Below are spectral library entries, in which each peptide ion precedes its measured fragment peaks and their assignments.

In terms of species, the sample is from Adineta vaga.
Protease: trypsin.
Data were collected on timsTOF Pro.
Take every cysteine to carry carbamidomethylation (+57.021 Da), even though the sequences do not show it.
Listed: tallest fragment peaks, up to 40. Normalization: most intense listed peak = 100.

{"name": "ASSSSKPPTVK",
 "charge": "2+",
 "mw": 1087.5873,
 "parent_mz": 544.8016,
 "mass_to_charge": [315.132,347.230,384.154,395.226,422.257,444.283,447.755,465.768,492.275,500.278,509.283,509.788,523.326,526.796,527.295,535.800,536.292,536.788,541.335,645.322,669.431,685.361,690.346,738.451,748.322,756.463,784.421,825.404,843.417,843.493,845.425,853.439,861.401,875.439,875.463,886.498,924.475,930.526,962.458,1017.552],
 "rel": [3.88,5.01,5.05,8.04,5.10,15.22,5.94,21.33,6.57,4.82,12.72,17.19,9.65,4.08,10.81,11.82,4.96,8.69,100.00,3.86,18.25,4.28,7.19,5.89,7.04,27.12,5.79,4.58,8.52,19.20,4.50,5.56,7.56,4.02,4.52,3.86,5.10,27.39,4.67,4.40],
 "annotation": ["b4-18","y3","","","y8^2","y4","","y9^2","","y10-18^2","y10^2","","y5-18","","","precursor-18^2","precursor-17^2","","y5","b7","y6","","","y7-18","","y7","","b9-18","b9","y8","","","","","","","b10-18","y9","","y10"]}
P(correct): 99%